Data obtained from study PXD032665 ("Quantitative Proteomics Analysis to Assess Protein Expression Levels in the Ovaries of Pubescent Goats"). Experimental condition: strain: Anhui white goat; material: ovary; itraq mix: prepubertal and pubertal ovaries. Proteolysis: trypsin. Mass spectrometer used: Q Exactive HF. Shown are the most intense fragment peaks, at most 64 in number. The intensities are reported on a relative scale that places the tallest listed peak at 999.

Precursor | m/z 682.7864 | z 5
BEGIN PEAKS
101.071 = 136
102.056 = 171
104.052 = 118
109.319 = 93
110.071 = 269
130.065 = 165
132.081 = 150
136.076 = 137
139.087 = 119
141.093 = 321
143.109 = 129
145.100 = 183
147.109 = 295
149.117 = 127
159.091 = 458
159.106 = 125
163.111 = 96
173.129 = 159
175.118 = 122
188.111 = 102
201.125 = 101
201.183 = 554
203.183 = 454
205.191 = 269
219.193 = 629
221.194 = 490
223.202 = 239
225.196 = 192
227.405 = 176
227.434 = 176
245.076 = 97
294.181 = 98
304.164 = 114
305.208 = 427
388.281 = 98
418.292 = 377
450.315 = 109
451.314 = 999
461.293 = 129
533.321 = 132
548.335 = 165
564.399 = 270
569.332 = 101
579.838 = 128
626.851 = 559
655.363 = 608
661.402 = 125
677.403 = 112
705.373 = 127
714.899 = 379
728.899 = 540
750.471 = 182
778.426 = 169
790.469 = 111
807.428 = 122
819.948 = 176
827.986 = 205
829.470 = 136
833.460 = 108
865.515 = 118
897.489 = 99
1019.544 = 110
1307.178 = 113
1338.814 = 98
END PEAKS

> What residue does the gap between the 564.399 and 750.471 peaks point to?
Here the gap is 186.072, a match for tryptophan (W) with its residue mass of 186.079.

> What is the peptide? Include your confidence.
[iTRAQ8plex]-IDGDK[iTRAQ8plex]DGFVTVDELK[iTRAQ8plex]DWIK[iTRAQ8plex] (high, 99%)

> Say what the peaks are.
102.06: E immonium
159.09: W immonium
304.16: GFV internal
418.29: b(1)+
451.31: y(1)+
533.32: b(2)+
564.40: y(2)+
569.33: b(5)++
626.85: b(6)++
655.36: b(7)++
705.37: b(4)+
728.90: b(8)++
750.47: y(3)+
778.43: b(9)++
819.95: b(10)-H2O++
827.99: y(8)++
865.52: y(4)+

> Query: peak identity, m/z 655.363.
The ion b(7)++ gives the peak at m/z 655.363; it corresponds to the first 7 residues (IDGDKDG), charge 2+.

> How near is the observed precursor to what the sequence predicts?
By calculation the m/z is 682.7916, which means an error of -7.6 ppm.

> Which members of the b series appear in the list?
b1, b2, b4, b5, b6, b7, b8 and b9.